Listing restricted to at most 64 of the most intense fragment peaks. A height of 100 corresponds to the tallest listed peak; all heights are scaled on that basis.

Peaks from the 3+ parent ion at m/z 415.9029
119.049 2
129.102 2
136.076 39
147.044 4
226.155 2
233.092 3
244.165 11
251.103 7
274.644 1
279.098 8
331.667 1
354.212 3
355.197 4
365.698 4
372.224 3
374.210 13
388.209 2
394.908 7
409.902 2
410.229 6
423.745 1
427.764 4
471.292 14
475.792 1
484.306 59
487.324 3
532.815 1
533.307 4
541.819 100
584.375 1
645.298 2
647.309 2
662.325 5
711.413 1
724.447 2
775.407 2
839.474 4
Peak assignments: 541.819 = y9²⁺, 484.306 = y8²⁺, 136.076 = imm Y, 471.292 = y4, 244.165 = y2, 279.098 = b2, 251.103 = a2, 410.229 = precursor-NH3³⁺, 662.325 = b5, 427.764 = y7²⁺, 355.197 = y3-NH3, 533.307 = y9-NH3²⁺, 372.224 = y3, 354.212 = y3-H2O, 775.407 = b6, 645.298 = b5-NH3, 388.209 = b6²⁺, 409.902 = precursor-H2O³⁺, 129.102 = y1-H2O, 226.155 = y2-H2O, 331.667 = b5²⁺, 475.792 = y8-NH3²⁺, 532.815 = y9-H2O²⁺, 584.375 = y5, 274.644 = b4²⁺
Shortlist:
* YDLRNIVQPK | very high, 99%
Elemental formula: C56H92N16O16; Precursor error: -0.7 ppm; Bonds covered: 8 of 9; Observed mass: 1244.687 Da; Residues the ladder does not order: P9-K10

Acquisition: The sample: run type: standard. Dissociation method: HCD. The peptides are synthetic standards.